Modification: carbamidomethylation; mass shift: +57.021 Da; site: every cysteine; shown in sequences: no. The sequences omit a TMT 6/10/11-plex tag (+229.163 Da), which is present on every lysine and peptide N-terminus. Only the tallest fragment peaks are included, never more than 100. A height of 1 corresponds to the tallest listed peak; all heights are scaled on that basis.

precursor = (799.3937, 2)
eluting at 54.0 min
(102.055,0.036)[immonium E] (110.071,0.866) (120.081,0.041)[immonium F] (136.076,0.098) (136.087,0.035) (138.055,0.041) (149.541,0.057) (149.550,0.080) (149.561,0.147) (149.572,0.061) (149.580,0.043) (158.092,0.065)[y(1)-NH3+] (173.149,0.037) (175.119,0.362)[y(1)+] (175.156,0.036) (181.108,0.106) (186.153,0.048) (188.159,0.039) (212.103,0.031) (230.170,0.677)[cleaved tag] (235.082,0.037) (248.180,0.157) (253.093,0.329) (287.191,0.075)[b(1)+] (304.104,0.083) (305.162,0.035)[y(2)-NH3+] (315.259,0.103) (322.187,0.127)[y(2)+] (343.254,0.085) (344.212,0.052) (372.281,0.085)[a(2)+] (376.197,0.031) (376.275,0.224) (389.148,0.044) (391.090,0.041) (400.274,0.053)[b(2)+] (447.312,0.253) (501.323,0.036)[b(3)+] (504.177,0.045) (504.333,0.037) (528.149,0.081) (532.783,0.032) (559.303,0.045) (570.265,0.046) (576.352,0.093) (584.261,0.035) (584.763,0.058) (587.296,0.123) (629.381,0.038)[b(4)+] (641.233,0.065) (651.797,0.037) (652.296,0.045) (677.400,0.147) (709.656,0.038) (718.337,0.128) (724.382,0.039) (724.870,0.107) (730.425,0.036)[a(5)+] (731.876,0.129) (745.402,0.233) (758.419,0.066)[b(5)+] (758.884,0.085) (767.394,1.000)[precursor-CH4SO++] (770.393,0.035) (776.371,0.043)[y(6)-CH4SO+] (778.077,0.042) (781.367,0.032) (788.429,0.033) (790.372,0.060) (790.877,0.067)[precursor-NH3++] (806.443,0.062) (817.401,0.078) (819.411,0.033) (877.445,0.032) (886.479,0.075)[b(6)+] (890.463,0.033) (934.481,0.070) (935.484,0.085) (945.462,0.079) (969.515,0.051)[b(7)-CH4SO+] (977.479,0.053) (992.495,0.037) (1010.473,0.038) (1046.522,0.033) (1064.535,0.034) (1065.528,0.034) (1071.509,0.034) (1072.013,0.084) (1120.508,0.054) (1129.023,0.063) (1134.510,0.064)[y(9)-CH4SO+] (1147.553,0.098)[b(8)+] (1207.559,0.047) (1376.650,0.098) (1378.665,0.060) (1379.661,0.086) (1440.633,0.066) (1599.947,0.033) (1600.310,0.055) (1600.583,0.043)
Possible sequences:
* GITQEQM[+15.9949]NEFR (0.90)
Modified residues: oxidation on M7
Molecular formula: C64[13C]4H109N18[15N]O23S
Calculated monoisotopic mass: 1596.7769 Da
Mass error: -2.5 ppm
Matched intensity: 33%
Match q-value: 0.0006
Residues the ladder does not order: M7-N8

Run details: The sample was taken from Sus scrofa domesticus. Experimental condition: strain: Large White; material: myocardial tissue. The enzyme used for digestion was trypsin. Fragmentation: HCD; instrument: Orbitrap Fusion.